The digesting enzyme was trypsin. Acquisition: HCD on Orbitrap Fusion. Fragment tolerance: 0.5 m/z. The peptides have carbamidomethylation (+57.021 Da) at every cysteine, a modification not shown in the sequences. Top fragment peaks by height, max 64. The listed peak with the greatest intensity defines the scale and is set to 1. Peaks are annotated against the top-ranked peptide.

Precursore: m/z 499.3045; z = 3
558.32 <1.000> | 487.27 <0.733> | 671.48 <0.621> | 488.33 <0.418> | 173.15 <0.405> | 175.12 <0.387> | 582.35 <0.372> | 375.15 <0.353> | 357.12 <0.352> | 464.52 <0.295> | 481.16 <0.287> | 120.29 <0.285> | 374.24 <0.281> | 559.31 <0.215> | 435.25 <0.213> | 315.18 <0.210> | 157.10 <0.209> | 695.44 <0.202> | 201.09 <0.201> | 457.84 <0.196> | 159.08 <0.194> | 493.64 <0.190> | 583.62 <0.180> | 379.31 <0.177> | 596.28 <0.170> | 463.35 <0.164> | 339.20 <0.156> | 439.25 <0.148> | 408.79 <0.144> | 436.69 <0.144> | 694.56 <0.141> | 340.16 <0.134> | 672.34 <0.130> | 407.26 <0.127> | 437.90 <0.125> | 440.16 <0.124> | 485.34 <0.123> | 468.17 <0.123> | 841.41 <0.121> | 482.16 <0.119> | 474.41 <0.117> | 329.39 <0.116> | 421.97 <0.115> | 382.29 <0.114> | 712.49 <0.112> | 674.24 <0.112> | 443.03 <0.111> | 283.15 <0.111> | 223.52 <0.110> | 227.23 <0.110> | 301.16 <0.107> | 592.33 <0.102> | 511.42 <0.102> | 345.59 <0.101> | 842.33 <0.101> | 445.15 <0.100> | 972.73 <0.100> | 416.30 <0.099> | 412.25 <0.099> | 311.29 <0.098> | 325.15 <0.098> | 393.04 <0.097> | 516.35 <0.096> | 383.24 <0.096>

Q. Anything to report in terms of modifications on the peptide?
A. No modification to report.

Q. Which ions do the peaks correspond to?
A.
m/z 175.12: y1 +R
m/z 374.24: y3 +QA
m/z 487.27: y4 +L
m/z 558.32: y5 +A
m/z 671.48: y6 +L
m/z 393.04: y7²⁺ +L
m/z 315.18: b3 +NSL
m/z 485.34: b5 +AV
m/z 712.49: b8 +VAG
m/z 357.12: b8²⁺
m/z 157.10: y1-H2O
m/z 493.64: precursor-H2O³⁺
m/z 559.31: y5+i
m/z 672.34: y6+i

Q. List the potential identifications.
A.
* NSLAVVAGLLALQAR | 0.99

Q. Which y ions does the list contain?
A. y1, y3, y4, y5, y6 and y7.

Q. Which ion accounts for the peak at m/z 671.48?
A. The m/z 671.48 peak is y6, meaning the last 6 residues (LALQAR), charge 1+.